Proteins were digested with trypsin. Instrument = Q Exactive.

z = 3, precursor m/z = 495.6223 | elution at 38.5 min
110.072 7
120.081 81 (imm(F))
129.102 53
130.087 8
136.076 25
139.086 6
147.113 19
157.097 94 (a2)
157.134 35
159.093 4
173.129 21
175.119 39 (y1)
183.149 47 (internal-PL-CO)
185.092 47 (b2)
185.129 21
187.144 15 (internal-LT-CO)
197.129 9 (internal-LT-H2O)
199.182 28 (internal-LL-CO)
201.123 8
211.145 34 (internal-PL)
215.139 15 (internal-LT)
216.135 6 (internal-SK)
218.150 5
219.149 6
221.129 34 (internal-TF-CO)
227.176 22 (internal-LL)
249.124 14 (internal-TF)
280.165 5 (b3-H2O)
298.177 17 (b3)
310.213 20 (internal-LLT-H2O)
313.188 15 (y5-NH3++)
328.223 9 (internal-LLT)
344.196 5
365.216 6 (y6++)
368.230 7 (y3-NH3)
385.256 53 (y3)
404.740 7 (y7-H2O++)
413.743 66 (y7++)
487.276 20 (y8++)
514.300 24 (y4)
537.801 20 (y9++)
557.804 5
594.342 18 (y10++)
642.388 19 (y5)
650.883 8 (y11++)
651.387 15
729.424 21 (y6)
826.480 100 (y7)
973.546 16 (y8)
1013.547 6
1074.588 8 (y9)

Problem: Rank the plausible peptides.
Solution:
  SPLLTFPSKEPLR, confident, 99%

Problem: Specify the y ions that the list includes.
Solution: y1, y3, y4, y5, y6, y7, y8, y9, y10 and y11.

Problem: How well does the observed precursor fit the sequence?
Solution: The calculated m/z is 495.6206, so the error is +3.5 ppm.

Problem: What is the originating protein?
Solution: Phosphatidylinositol 4-kinase alpha (Pi4ka, E9Q3L2), residues 833 to 845.

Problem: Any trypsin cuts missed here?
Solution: 1 skipped, after K9.